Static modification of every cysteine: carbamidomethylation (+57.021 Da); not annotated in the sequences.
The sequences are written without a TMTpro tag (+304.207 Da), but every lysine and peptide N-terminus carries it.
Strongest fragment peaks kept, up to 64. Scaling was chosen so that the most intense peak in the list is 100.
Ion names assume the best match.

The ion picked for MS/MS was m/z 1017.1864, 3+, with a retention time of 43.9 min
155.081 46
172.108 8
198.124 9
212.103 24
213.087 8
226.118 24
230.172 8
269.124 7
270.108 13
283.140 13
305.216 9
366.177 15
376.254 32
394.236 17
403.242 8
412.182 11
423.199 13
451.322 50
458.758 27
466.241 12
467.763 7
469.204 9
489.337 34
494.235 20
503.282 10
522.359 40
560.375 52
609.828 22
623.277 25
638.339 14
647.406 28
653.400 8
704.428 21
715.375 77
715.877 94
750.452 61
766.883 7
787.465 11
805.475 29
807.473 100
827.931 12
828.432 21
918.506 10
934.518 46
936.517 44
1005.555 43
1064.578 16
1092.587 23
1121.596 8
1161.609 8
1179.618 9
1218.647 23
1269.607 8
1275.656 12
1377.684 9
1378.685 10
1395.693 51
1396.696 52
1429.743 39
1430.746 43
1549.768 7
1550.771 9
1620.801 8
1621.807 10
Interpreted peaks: {"451.322": "y1 +K", "522.359": "y2 +A", "653.400": "y3 +M", "750.452": "y4 +P", "807.473": "y5 +G", "936.517": "y6 +E", "1064.578": "y8 +GA", "1121.596": "y9 +G", "1218.647": "y10 +P", "609.828": "y10^2", "638.339": "y11^2 +G", "1429.743": "y13 +PG", "715.375": "y13^2", "827.931": "y16^2 +PGA", "376.254": "b1 +A", "489.337": "b2 +L", "560.375": "b3 +A", "647.406": "b4 +S", "704.428": "b5 +G", "805.475": "b6 +T", "934.518": "b7 +E", "1005.555": "b8 +A", "1092.587": "b9 +S", "1179.618": "b10 +S", "1395.693": "b12 +TD", "1549.768": "b14 +PG", "1620.801": "b15 +A", "918.506": "y6-H2O", "787.465": "b6-H2O", "1161.609": "b10-H2O", "1377.684": "b12-H2O", "155.081": "int PG", "212.103": "int PGG", "213.087": "int DP", "226.118": "int PGA", "269.124": "int GGPG", "270.108": "int DPG", "283.140": "int GAPG", "366.177": "int PGGPG", "412.182": "int PGGAE", "423.199": "int PGGPGG", "469.204": "int PGGAEG", "305.216": "cleaved tag", "715.877": "y13^2 isotope", "828.432": "y16^2 isotope", "1378.685": "b12-H2O isotope", "1396.696": "b12 isotope", "1430.746": "y13 isotope", "1550.771": "b14 isotope", "1621.807": "b15 isotope"}
Best candidate: ALASGTEASSTDPGAPGGPGGAEGPMAK
Conf.: 0.99
Other contenders: none found
Mods: only the fixed ones | Elemental formula: C116[13C]14H211N31[15N]4O46S | Matched intensity: 88% | Bonds covered: 23 of 27 | From protein: Ubiquitin-conjugating enzyme E2 S (UBE2S, Q16763) | Residues: 170-197 | Measured neutral mass: 3048.537 Da

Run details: Sample from Homo sapiens. Experimental condition: material: cells. Peptides were generated by digestion with trypsin. Spectra were acquired by HCD fragmentation.